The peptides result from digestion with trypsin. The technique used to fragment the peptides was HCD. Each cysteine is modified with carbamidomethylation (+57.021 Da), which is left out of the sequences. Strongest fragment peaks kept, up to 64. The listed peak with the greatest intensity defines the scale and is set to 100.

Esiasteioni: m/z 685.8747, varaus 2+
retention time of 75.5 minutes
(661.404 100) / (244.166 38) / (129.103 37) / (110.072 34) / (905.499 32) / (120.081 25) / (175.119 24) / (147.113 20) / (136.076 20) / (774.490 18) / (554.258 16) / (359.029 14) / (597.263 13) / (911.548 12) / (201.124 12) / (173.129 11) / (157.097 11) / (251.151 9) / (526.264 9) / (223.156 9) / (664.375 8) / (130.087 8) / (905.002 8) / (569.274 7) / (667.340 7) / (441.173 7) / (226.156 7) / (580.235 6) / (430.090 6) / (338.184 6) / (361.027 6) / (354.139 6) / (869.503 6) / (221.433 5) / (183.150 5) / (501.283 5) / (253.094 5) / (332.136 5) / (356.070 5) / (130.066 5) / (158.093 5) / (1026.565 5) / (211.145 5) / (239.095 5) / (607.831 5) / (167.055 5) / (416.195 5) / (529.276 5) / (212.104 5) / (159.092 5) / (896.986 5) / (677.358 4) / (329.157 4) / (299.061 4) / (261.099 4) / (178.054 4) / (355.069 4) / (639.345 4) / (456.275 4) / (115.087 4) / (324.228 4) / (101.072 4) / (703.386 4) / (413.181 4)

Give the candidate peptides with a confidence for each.
1. (carb)-LSTDHIPILYR, probability 99%

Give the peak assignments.
ion	m/z
y(1)	175.119
y(2)	338.184
y(5)	661.404
y(6)	774.490
y(7)	911.548
y(7)++	456.275
y(8)	1026.565
y(10)++	607.831
b(1)	157.097
b(5)	597.263
y(1)-NH3	158.093
a(1)	129.103
p-NH3++	677.358
IP-CO internal	183.150
IP internal	211.145
HI-CO internal	223.156
HI internal	251.151
DH internal	253.094
IPI internal	324.228
TDH internal	354.139
STDH internal	441.173
imm(H)	110.072
imm(Y)	136.076